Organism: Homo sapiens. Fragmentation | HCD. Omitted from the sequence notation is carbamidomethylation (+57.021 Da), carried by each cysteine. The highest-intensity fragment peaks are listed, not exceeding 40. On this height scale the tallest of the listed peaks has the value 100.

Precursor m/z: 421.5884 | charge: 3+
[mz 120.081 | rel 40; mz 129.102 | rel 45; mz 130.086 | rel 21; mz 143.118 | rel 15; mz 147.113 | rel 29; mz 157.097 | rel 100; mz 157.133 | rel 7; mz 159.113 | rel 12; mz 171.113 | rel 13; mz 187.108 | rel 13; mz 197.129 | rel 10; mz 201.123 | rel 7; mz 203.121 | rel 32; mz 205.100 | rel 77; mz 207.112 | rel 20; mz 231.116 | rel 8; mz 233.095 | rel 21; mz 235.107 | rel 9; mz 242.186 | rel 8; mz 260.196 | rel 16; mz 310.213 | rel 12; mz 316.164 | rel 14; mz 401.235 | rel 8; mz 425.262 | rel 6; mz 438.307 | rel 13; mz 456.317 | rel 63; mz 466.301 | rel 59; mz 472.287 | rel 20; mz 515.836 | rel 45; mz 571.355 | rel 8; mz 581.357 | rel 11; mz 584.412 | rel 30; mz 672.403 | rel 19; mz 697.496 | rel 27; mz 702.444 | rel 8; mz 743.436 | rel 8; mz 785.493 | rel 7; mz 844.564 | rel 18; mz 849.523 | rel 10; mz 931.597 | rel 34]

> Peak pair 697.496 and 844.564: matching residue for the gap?
The gap equals 147.068 and corresponds to phenylalanine (F), which has a residue mass of 147.068.

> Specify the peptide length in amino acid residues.
A total of 11 residues.

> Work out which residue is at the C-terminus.
Lysine, K.

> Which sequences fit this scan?
TMVSFLKPVLK [0.99]

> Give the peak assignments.
y1 (147.113); y2 (260.196); y4 (456.317); y5 (584.412); y6 (697.496); y7 (844.564); y8 (931.597); y8++ (466.301); y9++ (515.836); y10++ (581.357); b2 (233.095); y1-H2O (129.102); y1-NH3 (130.086); y2-H2O (242.186); y4-H2O (438.307); a2 (205.100); internal-VS-CO (159.113); internal-VS (187.108); internal-PV (197.129); internal-MV-CO (203.121); internal-SF-CO (207.112); internal-MV (231.116); internal-SF (235.107); internal-PVL (310.213); imm(F) (120.081)

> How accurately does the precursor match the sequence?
-2.7 ppm, based on a calculated m/z of 421.5895.

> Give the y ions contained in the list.
y1, y2, y4, y5, y6, y7, y8, y9 and y10.